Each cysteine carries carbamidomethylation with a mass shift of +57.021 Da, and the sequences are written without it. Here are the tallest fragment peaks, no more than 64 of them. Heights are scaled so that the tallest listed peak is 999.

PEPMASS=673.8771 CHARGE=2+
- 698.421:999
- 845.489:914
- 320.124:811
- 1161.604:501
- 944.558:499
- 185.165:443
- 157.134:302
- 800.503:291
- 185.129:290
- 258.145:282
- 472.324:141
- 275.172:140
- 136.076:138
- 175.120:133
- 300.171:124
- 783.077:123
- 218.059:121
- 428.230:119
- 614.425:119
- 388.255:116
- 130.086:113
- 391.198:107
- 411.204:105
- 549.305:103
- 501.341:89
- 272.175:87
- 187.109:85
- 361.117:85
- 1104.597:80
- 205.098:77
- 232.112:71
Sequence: FGDVQWLLIQK, firm
Modifications: none
Error: +0.2 ppm
Backbone bonds with an ion: 7 of 10
From protein: Transcription elongation factor spt6 (KK1_018700, A0A151TAP5)
Protein positions: 613-623
Neutral mass: 1345.740 Da
Residues whose order the peaks leave open: F1-G2, V4-Q5, Q10-K11
Fragment annotation: 130.086 y1-NH3+, 205.098 b2+, 258.145 y2-NH3+, 275.172 y2+, 320.124 b3+, 388.255 y3+, 428.230 internal QWL, 501.341 y4+, 614.425 y5+, 800.503 y6+

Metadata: In terms of species, the sample is from Cajanus cajan. Conditions of this sample: material: leaf. Proteins were proteolysed with trypsin. These spectra were measured on Q Exactive HF.